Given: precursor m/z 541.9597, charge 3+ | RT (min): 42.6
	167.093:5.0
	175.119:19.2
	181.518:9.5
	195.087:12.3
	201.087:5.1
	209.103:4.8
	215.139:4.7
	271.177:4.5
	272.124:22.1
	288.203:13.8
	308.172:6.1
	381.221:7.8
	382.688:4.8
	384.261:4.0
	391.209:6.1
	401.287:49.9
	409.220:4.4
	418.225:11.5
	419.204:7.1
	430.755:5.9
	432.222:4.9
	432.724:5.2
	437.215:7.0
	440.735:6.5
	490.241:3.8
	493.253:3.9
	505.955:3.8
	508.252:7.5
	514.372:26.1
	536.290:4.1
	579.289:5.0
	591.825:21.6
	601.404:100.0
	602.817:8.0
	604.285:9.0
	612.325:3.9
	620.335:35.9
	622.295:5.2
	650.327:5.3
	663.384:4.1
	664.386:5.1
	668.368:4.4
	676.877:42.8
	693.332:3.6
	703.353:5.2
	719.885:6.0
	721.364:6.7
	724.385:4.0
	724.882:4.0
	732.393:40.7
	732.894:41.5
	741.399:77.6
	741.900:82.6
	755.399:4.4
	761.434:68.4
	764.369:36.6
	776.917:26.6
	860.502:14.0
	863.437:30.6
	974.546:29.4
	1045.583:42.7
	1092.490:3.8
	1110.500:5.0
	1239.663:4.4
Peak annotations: 175.119 = y1 | 288.203 = y2 | 401.287 = y3 | 514.372 = y4 | 601.404 = y5 | 761.434 = y6 | 381.221 = y6^2 | 860.502 = y7 | 430.755 = y7^2 | 974.546 = y8 | 1045.583 = y9 | 591.825 = y10^2 | 1239.663 = y11 | 620.335 = y11^2 | 676.877 = y12^2 | 741.399 = y13^2 | 776.917 = y14^2 | 272.124 = b3 | 579.289 = b6 | 650.327 = b7 | 764.369 = b8 | 382.688 = b8^2 | 863.437 = b9 | 432.222 = b9^2 | 1110.500 = b11 | 271.177 = y2-17 | 384.261 = y3-17 | 668.368 = y12-17^2 | 732.393 = y13-18^2 | 1092.490 = b11-18 | 536.290 = parent-17^3 | 167.093 = internal GH-28 | 195.087 = internal GH | 201.087 = internal AE | 209.103 = internal HA | 308.172 = internal LGH | 437.215 = internal ELGH | 432.724 = b9^2 13C | 732.894 = y13-18^2 13C | 741.900 = y13^2 13C
Matches: {"AAELGHANVC[Carbamidomethyl]SILLR": "near certain"}
Chemical formula: C69H118N22O21S; Monoisotopic mass: 1622.8563 Da; Mass error: +0.6 ppm; Intensity explained: 87%; Cleavages seen: 14 of 14; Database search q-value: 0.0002; Protein: Uncharacterized protein (CHLRE_03g177550v5, A0A2K3DXI5); Residues: 471-485; Species: Chlamydomonas reinhardtii; Measured neutral mass: 1622.857 Da

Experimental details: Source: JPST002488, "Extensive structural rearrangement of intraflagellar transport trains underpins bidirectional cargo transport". The sample comes from Chlamydomonas reinhardtii. Proteins were subjected to digestion with trypsin. Which instrument? Orbitrap Eclipse.